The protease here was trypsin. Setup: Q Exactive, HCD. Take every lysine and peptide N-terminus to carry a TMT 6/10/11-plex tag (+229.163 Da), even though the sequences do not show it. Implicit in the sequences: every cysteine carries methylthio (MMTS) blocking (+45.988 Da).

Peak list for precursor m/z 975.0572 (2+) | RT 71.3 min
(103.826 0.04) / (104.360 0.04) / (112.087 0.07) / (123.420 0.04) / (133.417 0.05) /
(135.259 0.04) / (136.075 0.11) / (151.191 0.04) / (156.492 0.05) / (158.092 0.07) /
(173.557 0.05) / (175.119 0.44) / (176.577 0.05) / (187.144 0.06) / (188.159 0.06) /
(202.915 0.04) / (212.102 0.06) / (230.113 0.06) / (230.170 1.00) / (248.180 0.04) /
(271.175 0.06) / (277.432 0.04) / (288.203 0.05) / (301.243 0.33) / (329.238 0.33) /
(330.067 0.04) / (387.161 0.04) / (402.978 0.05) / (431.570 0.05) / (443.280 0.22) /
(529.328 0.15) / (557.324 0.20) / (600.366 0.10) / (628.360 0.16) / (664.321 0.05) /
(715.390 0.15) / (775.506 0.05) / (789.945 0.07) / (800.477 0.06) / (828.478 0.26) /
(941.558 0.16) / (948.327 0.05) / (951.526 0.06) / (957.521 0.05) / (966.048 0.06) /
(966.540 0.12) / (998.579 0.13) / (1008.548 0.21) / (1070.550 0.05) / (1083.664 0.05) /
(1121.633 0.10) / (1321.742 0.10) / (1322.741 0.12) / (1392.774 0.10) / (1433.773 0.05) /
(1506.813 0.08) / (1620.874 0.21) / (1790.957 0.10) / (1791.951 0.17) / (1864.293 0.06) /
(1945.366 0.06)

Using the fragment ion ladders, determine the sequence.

At charge 2+, a precursor m/z of 975.0572 gives a neutral mass of 1948.100 Da.

With water plus a proton (19.018) as the starting point, the y ladder from the C-terminus reads:
y1 175.119: +156.101 = R
y2 288.203: +113.084 = L/I
y 951.526: +663.323 = an unresolved gap
y 1008.548: +57.022 = G
y 1121.633: +113.085 = L/I
y 1321.742: +200.109 = a gap consistent with L/I + S, or T + V
y 1392.774: +71.032 = A
y 1506.813: +114.039 = N
y 1620.874: +114.061 = N
Gap between the last y ion and the whole peptide (MH+): 328.23 = V with the terminal +229.16

b series read N-terminus first; origin at a proton (1.007):
b1 329.238: +328.231 = V with the terminal +229.16
b2 443.280: +114.042 = N
b3 557.324: +114.044 = N
b4 628.360: +71.036 = A
b5 715.390: +87.030 = S
b6 828.478: +113.088 = L/I
b7 941.558: +113.080 = L/I
b8 998.579: +57.021 = G

So far the sequence reads VNNASLLG<663.323>LR, with masses in place of the unread parts. Any L could be I.

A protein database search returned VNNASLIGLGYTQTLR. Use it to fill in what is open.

Gap 663.323 -> LGYTQT (663.323)
Calculated mass 1948.094 Da; observed 1948.100 Da.

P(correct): 99%
Ions assigned: y(1)+ (175.119), y(2)+ (288.203), y(8)+ (951.526), y(9)+ (1008.548), y(10)+ (1121.633), y(12)+ (1321.742), y(13)+ (1392.774), y(14)+ (1506.813), y(15)+ (1620.874), b(1)+ (329.238), b(2)+ (443.280), b(3)+ (557.324), b(4)+ (628.360), b(5)+ (715.390), b(6)+ (828.478), b(7)+ (941.558), b(8)+ (998.579), y(1)-NH3+ (158.092), y(2)-NH3+ (271.175), a(1)+ (301.243), a(3)+ (529.328), a(4)+ (600.366), a(6)+ (800.477), p-H2O++ (966.048), p-NH3++ (966.540), int TQ-H2O (212.102), int TQ (230.113), int NNAS (387.161), imm R-NH3 (112.087), imm Y (136.075), whole tag (230.170), y(12)+ iso1 (1322.741)